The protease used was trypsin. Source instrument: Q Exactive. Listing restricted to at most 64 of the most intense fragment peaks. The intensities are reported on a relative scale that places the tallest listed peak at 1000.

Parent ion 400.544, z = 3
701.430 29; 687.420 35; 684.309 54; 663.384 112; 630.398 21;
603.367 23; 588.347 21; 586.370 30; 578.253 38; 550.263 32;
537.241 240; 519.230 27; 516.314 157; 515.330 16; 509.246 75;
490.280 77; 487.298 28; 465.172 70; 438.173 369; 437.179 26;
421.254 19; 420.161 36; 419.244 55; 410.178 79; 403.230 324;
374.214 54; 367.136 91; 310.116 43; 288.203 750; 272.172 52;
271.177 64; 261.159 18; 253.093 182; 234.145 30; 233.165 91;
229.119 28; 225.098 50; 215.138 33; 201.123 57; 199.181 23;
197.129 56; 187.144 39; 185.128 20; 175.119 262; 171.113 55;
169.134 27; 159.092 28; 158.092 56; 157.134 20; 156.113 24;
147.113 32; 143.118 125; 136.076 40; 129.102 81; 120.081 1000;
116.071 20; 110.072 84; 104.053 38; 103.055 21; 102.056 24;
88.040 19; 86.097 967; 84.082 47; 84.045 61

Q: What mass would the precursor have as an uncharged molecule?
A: That works out to 1198.610 Da: (m/z − 1.00728) × 3.

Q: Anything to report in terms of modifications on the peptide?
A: No modification to report.

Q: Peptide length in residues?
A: Its length is 11 residues.

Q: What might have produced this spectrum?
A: {"DHGGAVFIDLR": 0.99}

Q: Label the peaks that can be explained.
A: 86.10 (imm L/I), 88.04 (a1), 110.07 (imm H), 120.08 (imm F), 143.12 (internal AV-CO), 158.09 (y1-NH3), 171.11 (internal AV), 175.12 (y1), 201.12 (internal ID-CO), 225.10 (a2), 229.12 (internal ID), 233.17 (internal FI-CO), 253.09 (b2), 261.16 (internal FI), 271.18 (y2-NH3), 288.20 (y2), 310.12 (b3), 367.14 (b4), 403.23 (y3), 410.18 (a5), 420.16 (b5-H2O), 438.17 (b5), 509.25 (a6), 516.31 (y4), 519.23 (b6-H2O), 537.24 (b6), 663.38 (y5), 684.31 (b7)

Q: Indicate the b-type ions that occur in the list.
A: b2, b3, b4, b5, b6 and b7.

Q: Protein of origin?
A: Aspartate--tRNA(Asp/Asn) ligase (aspS, Q1D3C3), residues 38 to 48.

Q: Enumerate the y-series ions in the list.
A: y1, y2, y3, y4 and y5.